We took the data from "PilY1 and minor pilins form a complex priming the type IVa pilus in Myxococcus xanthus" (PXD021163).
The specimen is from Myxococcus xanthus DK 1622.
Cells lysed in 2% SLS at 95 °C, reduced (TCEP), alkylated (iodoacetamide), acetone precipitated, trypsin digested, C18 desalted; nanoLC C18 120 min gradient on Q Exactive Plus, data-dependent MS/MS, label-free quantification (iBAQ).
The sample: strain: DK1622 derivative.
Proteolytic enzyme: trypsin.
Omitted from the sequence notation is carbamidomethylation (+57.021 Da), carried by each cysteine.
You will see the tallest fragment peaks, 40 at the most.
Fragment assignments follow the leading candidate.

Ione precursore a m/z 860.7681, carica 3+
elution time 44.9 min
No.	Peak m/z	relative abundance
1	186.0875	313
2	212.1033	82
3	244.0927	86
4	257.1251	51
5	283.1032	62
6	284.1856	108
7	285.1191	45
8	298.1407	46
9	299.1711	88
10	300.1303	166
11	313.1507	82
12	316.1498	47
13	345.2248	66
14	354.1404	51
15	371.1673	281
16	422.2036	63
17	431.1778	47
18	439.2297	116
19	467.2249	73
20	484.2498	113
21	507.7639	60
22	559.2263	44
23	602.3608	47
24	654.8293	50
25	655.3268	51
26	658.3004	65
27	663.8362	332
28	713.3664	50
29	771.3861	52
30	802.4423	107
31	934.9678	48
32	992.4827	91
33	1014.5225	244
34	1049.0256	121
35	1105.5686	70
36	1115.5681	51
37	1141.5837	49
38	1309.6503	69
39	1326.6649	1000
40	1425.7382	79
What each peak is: 186.0875 b2; 212.1033 internal PN; 244.0927 internal DQ; 257.1251 internal ANA; 283.1032 b3-NH3; 298.1407 internal LDS-H2O; 299.1711 internal NAL; 300.1303 b3; 313.1507 internal PNT; 316.1498 internal LDS; 345.2248 y3; 354.1404 b4-NH3; 371.1673 b4; 431.1778 internal DSLD; 439.2297 internal QVPN; 467.2249 b5-NH3; 484.2498 b5; 507.7639 y9(2+); 602.3608 y5; 654.8293 y12-H2O(2+); 655.3268 y12-NH3(2+); 663.8362 y12(2+); 713.3664 y13(2+); 802.4423 y7; 934.9678 y17(2+); 992.4827 y18(2+); 1014.5225 y9; 1049.0256 y19(2+); 1105.5686 y20(2+); 1115.5681 y10; 1326.6649 y12; 1425.7382 y13
Candidate: NANALLDSLDQVPNTPDAEKEGLR
Certainty: 0.99
Modifications: none
Elemental formula: C108H178N32O41
Calculated monoisotopic mass: 2579.2827 Da
Cleavages seen: 13 of 23
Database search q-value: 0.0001
Precursor neutral mass: 2579.282 Da
Order not fixed by the main ion series: N1-A2, S8-Q11, P13-N14, P16-D17, A18-E19, K20-E21, G22-R24